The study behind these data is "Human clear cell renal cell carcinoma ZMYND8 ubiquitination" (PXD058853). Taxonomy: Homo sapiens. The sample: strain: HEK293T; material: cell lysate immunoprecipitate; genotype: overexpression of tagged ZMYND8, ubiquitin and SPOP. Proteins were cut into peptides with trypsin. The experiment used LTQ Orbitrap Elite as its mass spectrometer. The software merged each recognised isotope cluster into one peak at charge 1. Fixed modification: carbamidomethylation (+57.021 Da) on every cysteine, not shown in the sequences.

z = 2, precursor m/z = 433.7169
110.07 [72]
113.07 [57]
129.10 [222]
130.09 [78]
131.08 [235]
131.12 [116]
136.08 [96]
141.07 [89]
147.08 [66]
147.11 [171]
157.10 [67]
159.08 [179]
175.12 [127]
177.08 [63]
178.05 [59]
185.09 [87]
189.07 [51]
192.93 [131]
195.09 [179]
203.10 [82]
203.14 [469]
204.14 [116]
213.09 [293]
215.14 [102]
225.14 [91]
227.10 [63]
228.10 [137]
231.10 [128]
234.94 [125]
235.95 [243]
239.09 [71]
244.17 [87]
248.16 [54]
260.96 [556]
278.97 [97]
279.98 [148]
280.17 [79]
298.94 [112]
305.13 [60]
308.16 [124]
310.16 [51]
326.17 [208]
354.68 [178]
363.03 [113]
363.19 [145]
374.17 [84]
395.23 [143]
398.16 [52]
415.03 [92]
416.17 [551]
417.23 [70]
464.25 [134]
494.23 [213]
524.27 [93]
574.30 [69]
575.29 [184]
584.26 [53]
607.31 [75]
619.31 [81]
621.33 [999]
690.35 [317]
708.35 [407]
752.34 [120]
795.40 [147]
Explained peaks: 147.11: y1, 248.16: y2, 395.23: y3, 524.27: y4, 621.33: y5, 708.35: y6, 354.68: y6(2+), 795.40: y7, 159.08: b2, 129.10: y1-H2O, 130.09: y1-NH3, 690.35: y6-H2O, 141.07: b2-H2O, 228.10: b3-H2O, 131.08: a2, 374.17: int PEF
Top hit: ASSPEFTK, probability 99%
Modified residues: none; Mass error: +1.3 ppm; Share of listed intensity explained: 35%; Bonds covered: 7 of 7; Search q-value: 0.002; Taxon: Homo sapiens; Observed mass: 865.419 Da; Peptide ends: one end was not made by the enzyme; Residues the ladder does not order: none